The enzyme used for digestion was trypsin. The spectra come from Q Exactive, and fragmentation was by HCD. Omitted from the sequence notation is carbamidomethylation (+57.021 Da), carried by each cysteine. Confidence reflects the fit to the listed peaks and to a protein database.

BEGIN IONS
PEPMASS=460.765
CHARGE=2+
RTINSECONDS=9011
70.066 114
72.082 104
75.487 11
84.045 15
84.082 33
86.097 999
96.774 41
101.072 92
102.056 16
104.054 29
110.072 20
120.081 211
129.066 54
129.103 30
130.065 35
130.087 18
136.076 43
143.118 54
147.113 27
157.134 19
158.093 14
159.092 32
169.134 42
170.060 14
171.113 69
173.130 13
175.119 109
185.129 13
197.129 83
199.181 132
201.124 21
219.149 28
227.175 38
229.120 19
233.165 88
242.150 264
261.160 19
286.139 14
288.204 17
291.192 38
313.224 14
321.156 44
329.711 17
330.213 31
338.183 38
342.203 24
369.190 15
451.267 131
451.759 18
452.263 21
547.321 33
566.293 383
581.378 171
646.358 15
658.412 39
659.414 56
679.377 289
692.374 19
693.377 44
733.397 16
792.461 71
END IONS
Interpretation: QLLDYLR
Match confidence: likely
Competing matches: AIGLDIYR [unlikely]
Neutral mass: 919.515 Da
Matched peaks (best match): 175.119 -> y1, 288.204 -> y2, 451.267 -> y3, 566.293 -> y4, 679.377 -> y5, 792.461 -> y6, 242.150 -> b2, 158.093 -> y1-17, 101.072 -> a1, 451.759 -> precursor-18(2+), 199.181 -> internal LL-28, 201.124 -> internal LD-28, 227.175 -> internal LL, 229.120 -> internal LD, 342.203 -> internal LLD, 84.045 -> immonium Q-17, 86.097 -> immonium L/I, 136.076 -> immonium Y